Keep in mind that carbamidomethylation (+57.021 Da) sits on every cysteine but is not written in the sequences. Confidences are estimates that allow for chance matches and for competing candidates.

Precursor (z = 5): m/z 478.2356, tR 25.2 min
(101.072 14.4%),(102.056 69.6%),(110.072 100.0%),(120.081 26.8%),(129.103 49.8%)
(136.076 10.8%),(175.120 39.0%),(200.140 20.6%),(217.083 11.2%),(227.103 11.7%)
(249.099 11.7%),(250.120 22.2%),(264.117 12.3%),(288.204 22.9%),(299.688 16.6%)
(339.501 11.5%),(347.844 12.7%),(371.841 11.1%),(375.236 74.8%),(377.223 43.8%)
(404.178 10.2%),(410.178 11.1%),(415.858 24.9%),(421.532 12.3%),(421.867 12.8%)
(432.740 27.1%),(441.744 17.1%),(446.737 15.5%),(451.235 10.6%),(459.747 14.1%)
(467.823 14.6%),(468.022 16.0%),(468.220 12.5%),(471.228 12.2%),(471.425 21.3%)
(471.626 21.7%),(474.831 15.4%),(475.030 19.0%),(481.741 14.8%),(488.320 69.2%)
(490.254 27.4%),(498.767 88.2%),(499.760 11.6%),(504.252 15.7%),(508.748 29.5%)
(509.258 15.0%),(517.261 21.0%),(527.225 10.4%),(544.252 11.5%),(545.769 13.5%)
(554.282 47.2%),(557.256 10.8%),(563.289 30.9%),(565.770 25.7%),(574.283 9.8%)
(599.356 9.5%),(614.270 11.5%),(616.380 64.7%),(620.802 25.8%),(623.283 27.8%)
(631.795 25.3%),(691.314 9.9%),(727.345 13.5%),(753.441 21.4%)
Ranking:
* KDYHFKVDNDENEHQLSLR, probability 99%
PTMs: none; Chemical formula: C103H155N31O35; Monoisotopic mass: 2386.1302 Da; Matched intensity: 72%; Taxon: Homo sapiens; Order not fixed by the main ion series: K1-H4, F5-V7
Identified fragments: imm(H) at 110.072, y8^2 at 498.767, y3 at 375.236, imm(E) at 102.056, y4 at 488.320, y5 at 616.380, y9-18^2 at 554.282, y6^2 at 377.223, y1 at 175.120, y9^2 at 563.289, b8-17^2 at 508.748, b10-17^2 at 623.283, y8-17^2 at 490.254, y7-18^2 at 432.740, imm(F) at 120.081, y10^2 at 620.802, b9-17^2 at 565.770, b10^2 at 631.795, y2 at 288.204, y6 at 753.441, b8^2 at 517.261, prec-17^5+i at 475.030, y7^2 at 441.744, y5-18^2 at 299.688, prec-17^5 at 474.831, imm(Q) at 101.072, b7^2 at 459.747, b10^3+i at 421.867, b10^3 at 421.532, b4-17^2 at 264.117, b2-17 at 227.103, b4 at 544.252, imm(Y) at 136.076, b7-17^2 at 451.235, b4-17 at 527.225, b9^2 at 574.283, y5-17 at 599.356

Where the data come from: The biological source of the sample is Homo sapiens. The sample: strain: HUVEC; material: endothelial cell lysate immunoprecipitate; treatment: VEGF; time: 60 min; method: nanoLC-MS/MS Q Exactive, label-free DDA. Fragmentation = HCD.